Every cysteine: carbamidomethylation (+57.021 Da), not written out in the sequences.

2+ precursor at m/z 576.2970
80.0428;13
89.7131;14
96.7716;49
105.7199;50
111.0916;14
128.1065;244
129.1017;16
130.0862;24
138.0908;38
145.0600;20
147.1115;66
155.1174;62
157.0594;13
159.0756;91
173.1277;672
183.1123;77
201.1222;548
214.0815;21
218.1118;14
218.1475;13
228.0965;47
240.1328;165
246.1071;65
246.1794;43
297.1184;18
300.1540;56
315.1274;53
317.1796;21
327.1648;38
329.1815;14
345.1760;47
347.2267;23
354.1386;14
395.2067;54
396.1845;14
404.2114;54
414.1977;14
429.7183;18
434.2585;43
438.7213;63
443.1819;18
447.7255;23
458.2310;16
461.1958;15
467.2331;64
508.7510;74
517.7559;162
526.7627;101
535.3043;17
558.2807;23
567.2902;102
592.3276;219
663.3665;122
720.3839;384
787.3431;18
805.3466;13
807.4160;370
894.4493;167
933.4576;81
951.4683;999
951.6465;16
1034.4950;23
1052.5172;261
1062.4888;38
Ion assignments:
129.1017,y1-H2O
130.0862,y1-NH3
145.0600,int GS
147.1115,y1
159.0756,int TG
173.1277,a2
183.1123,b2-H2O
201.1222,b2
228.0965,int TGS-H2O
240.1328,b3-H2O
246.1071,int TGS
246.1794,y2
317.1796,a4
327.1648,b4-H2O
345.1760,b4
347.2267,y3
395.2067,y9-H2O++
404.2114,y9++
414.1977,b5-H2O
434.2585,y4
438.7213,y10-H2O++
447.7255,y10++
467.2331,y11-H2O++
517.7559,y12-H2O++
526.7627,y12++
535.3043,y5
567.2902,precursor-H2O++
592.3276,y6
663.3665,y7
720.3839,y8
807.4160,y9
894.4493,y10
933.4576,y11-H2O
951.4683,y11
1034.4950,y12-H2O
1052.5172,y12
Best hit: VTGSSGAGTSTVK [very strong]
Monoisotopic mass: 1150.5830 Da
Explained intensity: 85%
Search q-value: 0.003
Observed mass: 1150.579 Da
Order not fixed by the main ion series: none

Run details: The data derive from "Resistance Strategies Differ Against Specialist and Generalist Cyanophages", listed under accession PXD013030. The sample: organism: Synechococcus; treatment: cyanophage infection. Proteins were subjected to digestion with trypsin. Tandem mass spectra were obtained on Q Exactive by means of HCD fragmentation.